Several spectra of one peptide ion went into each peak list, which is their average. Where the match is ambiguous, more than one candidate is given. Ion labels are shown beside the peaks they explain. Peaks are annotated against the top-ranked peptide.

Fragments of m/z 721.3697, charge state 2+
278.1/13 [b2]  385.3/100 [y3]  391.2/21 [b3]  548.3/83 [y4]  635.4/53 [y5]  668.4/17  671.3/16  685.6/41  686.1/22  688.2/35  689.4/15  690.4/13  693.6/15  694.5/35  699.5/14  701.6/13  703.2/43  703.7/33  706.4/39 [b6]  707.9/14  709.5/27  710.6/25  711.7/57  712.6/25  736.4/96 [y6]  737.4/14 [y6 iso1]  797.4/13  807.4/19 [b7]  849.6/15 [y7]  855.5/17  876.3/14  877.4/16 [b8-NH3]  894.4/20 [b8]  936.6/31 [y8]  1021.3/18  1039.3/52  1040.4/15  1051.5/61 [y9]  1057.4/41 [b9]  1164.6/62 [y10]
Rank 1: NYLDSITSYPIR (confidence 99%)
Modified residues: none
Calculated mass: 1440.7249 Da
Bonds covered: 8 of 11

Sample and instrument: Organism(s): Schizosaccharomyces pombe. Fragmented using CID. Expect fragment mass errors of up to 0.5 m/z.